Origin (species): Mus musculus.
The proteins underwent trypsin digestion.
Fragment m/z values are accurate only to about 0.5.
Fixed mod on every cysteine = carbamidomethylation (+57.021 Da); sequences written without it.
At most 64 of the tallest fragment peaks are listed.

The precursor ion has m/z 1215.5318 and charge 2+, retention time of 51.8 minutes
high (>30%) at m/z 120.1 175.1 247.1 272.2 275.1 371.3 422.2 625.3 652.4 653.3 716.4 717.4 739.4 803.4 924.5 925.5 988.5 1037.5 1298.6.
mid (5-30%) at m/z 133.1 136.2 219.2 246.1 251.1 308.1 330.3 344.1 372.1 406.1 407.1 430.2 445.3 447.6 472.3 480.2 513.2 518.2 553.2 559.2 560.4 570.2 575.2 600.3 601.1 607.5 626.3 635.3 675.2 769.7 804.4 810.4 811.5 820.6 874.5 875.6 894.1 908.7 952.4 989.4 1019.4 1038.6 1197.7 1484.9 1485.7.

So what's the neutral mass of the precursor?
Taking the proton mass 1.00728 off the m/z and then multiplying by 2 gives 2429.049 Da.

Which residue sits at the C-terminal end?
It is arginine (R).

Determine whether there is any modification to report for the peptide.
Yes, the peptide bears oxidation on M17.

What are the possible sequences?
VFCNMETGETCINASPM[+15.9949]TVPR (very high, 99%)

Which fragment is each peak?
175.1 (y1); 272.2 (y2); 371.3 (y3); 472.3 (y4); 716.4 (y6); 803.4 (y7); 874.5 (y8); 988.5 (y9); 247.1 (b2); 652.4 (b5); 635.3 (b5-NH3); 219.2 (a2); 120.1 (imm. F); 653.3 (b5 iso1); 717.4 (y6 iso1); 804.4 (y7 iso1); 875.6 (y8 iso1); 989.4 (y9 iso1)

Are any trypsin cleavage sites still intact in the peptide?
The peptide contains none.

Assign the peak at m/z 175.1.
Peak m/z 175.1 -> y1: the last residue (R), charge 1+.

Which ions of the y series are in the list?
y1, y2, y3, y4, y6, y7, y8 and y9.